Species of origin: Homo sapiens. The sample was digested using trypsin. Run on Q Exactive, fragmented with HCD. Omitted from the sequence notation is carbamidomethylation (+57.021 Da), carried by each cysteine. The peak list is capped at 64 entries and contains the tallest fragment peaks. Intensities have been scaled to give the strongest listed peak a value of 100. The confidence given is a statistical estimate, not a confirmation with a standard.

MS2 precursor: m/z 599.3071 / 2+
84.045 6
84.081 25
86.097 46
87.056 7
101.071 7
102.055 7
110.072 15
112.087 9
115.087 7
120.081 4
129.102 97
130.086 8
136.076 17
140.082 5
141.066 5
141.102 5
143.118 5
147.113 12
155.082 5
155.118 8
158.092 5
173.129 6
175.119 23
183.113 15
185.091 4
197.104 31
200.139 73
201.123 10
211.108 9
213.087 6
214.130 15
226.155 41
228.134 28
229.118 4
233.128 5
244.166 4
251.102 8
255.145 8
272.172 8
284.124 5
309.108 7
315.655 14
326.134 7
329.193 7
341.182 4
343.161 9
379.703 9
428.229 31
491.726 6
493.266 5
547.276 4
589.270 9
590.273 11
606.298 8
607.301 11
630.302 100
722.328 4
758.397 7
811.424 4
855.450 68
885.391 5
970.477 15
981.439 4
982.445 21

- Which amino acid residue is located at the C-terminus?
  R = arginine.

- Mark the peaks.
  {"y1": 175.119, "y2": 272.172, "y5": 630.302, "y5^2": 315.655, "y6": 758.397, "y6^2": 379.703, "y7": 855.450, "y7^2": 428.229, "y8": 970.477, "b2": 228.134, "b3": 343.161, "y1-NH3": 158.092, "y2-NH3": 255.145, "b2-NH3": 211.108, "b3-NH3": 326.134, "a1": 87.056, "a2": 200.139, "int DP-CO": 185.091, "int ID-CO": 201.123, "int DP": 213.087, "int PK": 226.155, "int ID": 229.118, "int DPK": 341.182, "imm K-NH3": 84.081, "imm L/I": 86.097, "imm R-NH3": 112.087}

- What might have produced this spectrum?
  NIDPKPCTPR - 99%

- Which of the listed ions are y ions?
  y1, y2, y5, y6, y7 and y8.

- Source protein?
  DAZ-associated protein 1 (DAZAP1, Q96EP5), residues 79 to 88.